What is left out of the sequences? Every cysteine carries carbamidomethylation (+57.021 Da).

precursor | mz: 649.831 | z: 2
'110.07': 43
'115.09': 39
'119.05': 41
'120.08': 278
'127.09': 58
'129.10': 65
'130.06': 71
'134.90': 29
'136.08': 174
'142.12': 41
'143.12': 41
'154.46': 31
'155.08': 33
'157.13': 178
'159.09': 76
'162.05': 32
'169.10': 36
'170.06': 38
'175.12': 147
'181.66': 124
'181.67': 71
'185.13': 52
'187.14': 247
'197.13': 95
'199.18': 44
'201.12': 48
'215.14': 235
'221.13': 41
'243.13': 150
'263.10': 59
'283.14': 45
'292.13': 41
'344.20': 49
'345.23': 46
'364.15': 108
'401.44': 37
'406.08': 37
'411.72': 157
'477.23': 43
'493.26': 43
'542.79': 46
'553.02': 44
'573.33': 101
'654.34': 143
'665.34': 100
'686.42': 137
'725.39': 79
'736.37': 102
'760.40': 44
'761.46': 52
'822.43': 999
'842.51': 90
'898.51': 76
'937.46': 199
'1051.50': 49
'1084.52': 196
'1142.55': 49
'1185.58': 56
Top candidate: LTFDPAGFGFAR [0.99]
Modified residues: none
Calculated monoisotopic mass: 1297.6455 Da
Share of listed intensity explained: 54%
Cleavages seen: 7 of 11
Source protein: Anthranilate phosphoribosyltransferase (trpD, P9WFX5)
Protein positions: 272-283
Matched peaks: 120.08 immonium F, 169.10 int PA, 175.12 y1+, 187.14 a2+, 197.13 b2-H2O+, 215.14 b2+, 263.10 int FD, 344.20 b3-H2O+, 364.15 int TFD, 411.72 y8++, 477.23 b4+, 654.34 y6+, 725.39 y7+, 822.43 y8+, 937.46 y9+, 1084.52 y10+, 1185.58 y11+

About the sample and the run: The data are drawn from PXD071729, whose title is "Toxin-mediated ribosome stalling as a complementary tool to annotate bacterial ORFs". The biological source of the sample is Mycobacterium tuberculosis H37Rv. Digest: trypsin. The measurements were made on Orbitrap Eclipse.